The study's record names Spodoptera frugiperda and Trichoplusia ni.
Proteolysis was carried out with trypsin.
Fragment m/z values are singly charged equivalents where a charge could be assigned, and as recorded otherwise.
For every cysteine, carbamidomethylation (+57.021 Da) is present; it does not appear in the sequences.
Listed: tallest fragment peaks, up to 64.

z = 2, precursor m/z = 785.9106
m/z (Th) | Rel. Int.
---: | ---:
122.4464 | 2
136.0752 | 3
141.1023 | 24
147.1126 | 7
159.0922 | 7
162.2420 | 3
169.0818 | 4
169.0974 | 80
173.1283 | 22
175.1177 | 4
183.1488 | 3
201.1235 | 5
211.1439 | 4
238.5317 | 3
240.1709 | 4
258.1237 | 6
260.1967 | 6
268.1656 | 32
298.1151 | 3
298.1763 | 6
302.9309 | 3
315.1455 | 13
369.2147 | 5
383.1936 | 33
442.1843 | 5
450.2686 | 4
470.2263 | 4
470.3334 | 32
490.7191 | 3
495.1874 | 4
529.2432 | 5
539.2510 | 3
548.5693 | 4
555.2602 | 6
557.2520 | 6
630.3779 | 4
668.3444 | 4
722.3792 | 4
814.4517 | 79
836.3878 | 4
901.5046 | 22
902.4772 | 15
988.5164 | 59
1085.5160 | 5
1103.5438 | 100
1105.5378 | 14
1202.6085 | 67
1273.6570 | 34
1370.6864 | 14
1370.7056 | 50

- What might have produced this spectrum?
  SLPAVDSSPSCPILK 0.99

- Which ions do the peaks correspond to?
  internal PA-CO 141.1023; y1 147.1126; internal PA 169.0974; a2 173.1283; internal LP-CO 183.1488; b2 201.1235; internal LP 211.1439; y2 260.1967; internal PAV 268.1656; b3 298.1763; b4 369.2147; internal PAVD 383.1936; b5-H2O 450.2686; internal PAVDS 470.2263; y4 470.3334; internal PSCPI 555.2602; internal PSCPIL 668.3444; y7 814.4517; y9 988.5164; y10 1103.5438; y11 1202.6085; y12 1273.6570; y13 1370.7056